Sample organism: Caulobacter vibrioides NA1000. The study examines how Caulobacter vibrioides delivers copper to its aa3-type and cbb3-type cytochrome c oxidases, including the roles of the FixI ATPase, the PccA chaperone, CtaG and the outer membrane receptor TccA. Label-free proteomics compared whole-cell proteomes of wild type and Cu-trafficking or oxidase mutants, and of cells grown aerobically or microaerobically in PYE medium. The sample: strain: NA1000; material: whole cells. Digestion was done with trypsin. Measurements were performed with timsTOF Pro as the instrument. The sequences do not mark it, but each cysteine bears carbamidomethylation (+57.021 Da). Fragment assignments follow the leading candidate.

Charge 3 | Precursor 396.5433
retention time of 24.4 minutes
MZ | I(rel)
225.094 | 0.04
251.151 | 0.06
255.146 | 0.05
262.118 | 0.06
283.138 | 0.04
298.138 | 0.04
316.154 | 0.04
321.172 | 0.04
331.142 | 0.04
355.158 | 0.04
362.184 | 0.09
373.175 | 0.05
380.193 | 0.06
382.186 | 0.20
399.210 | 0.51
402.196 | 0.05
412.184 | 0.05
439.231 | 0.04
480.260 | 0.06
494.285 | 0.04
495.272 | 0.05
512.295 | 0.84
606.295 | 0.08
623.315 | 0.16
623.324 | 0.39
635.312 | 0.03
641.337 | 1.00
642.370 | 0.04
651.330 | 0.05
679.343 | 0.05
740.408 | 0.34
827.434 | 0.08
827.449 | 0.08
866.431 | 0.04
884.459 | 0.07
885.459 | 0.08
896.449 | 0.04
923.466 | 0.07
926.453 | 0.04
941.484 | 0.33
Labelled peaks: 399.210 [y3+] | 512.295 [y4+] | 641.337 [y5+] | 321.172 [y5++] | 740.408 [y6+] | 827.434 [y7+] | 884.459 [y8+] | 941.484 [y9+] | 382.186 [y3-NH3+] | 494.285 [y4-H2O+] | 495.272 [y4-NH3+] | 623.324 [y5-H2O+] | 923.466 [y9-H2O+] | 251.151 [internal LH] | 262.118 [internal FGG] | 362.184 [internal ELH-H2O] | 373.175 [internal GSVE] | 380.193 [internal ELH] | 885.459 [y8+ M+1]
Best match: VFGGSVELHSR
Confidence in the match: 0.99
Alternatives: none
Chemical formula: C52H82N16O16; Bonds covered: 7 of 10; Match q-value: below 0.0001; Organism: Caulobacter vibrioides; Order taken from the database: V1-F2, H9-R11